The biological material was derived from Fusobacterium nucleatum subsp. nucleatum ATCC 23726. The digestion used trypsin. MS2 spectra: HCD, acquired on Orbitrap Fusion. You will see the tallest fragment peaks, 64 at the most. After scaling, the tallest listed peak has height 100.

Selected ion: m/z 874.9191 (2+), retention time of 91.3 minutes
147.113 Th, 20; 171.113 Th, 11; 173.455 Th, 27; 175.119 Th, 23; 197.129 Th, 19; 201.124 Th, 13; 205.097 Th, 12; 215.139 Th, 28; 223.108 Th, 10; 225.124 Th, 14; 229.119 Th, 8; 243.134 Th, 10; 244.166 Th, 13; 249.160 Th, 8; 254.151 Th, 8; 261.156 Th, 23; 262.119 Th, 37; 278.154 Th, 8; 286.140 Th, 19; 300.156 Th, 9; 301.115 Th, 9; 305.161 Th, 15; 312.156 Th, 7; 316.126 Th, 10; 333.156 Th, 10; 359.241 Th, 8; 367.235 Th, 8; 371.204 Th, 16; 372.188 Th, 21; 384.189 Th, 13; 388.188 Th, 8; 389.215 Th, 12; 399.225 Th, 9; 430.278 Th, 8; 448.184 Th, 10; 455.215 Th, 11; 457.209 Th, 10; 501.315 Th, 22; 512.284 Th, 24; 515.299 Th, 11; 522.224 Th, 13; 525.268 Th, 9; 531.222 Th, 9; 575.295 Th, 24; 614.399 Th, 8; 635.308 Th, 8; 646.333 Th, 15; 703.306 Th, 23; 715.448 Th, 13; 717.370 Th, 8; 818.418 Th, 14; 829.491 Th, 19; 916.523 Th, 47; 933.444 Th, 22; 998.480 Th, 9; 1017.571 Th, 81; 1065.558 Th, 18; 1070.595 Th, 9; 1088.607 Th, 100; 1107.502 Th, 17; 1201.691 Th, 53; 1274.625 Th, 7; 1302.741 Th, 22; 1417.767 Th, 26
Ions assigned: 147.113 is y1 +K | 261.156 is y2 +N | 389.215 is y3 +Q | 575.295 is y4 +W | 646.333 is y5 +A | 717.370 is y6 +A | 818.418 is y7 +T | 933.444 is y8 +D | 1274.625 is y12 | 225.124 is b2 +[Gln->pyro-Glu]-QL | 388.188 is b3 +Y | 703.306 is b7 | 371.204 is y3-H2O | 372.188 is y3-NH3 | 457.209 is b4-H2O | 197.129 is a2 | 286.140 is internal-GID | 316.126 is internal-SGNG
Top candidate: [Gln->pyro-Glu]-QLYSGNGIDTAAWQNK (99%)
Modifications: cyclisation to pyroglutamate on the N-terminus
Molecular formula: C77H113N21O26
Monoisotopic mass: 1747.8166 Da
Error: +4.0 ppm
Matched intensity: 25%
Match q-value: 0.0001
Source protein: Hep/Hag repeat protein (HMPREF0397_0351, D5RAW6)
Residues: 247-262
Probably mixed in: FGGADTLATSNTIAAAIR/2 at m/z 875.46, with 175.119 is y1 | 205.097 is b2 | 262.119 is b3 | 333.156 is b4 | 359.241 is y3 | 430.278 is y4 | 448.184 is b5 | 501.315 is y5 | 614.399 is y6 | 715.448 is y7 | 829.491 is y8 | 916.523 is y9 | 1017.571 is y10 | 1088.607 is y11 | 1201.691 is y12 | 1302.741 is y13 | 1417.767 is y14